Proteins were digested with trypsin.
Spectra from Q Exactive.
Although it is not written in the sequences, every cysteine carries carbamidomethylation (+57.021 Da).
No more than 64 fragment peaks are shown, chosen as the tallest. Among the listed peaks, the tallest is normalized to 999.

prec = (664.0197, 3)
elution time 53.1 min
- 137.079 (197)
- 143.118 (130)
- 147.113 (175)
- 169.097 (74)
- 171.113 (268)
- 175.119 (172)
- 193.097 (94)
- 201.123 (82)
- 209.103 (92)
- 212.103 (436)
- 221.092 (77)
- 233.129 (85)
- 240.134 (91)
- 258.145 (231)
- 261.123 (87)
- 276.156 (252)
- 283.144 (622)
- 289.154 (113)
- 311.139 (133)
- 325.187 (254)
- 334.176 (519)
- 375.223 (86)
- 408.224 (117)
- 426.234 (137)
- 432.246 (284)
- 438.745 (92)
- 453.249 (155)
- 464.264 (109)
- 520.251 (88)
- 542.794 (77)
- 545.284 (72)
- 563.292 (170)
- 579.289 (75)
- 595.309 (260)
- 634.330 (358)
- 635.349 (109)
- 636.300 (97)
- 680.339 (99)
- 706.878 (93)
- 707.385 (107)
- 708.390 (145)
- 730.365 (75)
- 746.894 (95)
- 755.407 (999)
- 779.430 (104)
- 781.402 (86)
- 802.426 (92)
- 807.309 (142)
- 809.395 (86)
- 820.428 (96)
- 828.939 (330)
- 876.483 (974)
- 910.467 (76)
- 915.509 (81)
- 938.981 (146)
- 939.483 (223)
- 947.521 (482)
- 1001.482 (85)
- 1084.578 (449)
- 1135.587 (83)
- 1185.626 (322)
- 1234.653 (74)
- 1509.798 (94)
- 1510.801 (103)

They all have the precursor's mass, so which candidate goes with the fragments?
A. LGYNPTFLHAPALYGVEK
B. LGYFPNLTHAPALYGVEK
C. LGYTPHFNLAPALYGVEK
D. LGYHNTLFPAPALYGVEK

B, i.e. LGYFPNLTHAPALYGVEK.

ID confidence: near certain
Peak labels:
ion	m/z
a2	143.118
y1	147.113
internal-AP	169.097
b2	171.113
internal-GY-CO	193.097
internal-HA	209.103
internal-PN	212.103
internal-GY	221.092
internal-APA	240.134
y2-H2O	258.145
y2	276.156
internal-YF-CO	283.144
y5-H2O(2+)	289.154
internal-YF	311.139
internal-PNL	325.187
b3	334.176
y3	375.223
internal-PNLT	426.234
y4	432.246
y8(2+)	438.745
y10(2+)	542.794
internal-PNLTH	563.292
y5	595.309
internal-PNLTHA	634.330
y13(2+)	706.878
y13(2+) 13C	707.385
y6	708.390
y14-NH3(2+)	746.894
y14(2+)	755.407
y7	779.430
y15-NH3(2+)	820.428
y15(2+)	828.939
y8	876.483
y16(2+)	910.467
y17(2+)	938.981
y17(2+) 13C	939.483
y9	947.521
y10	1084.578
y11	1185.626
y14	1509.798
y14 13C	1510.801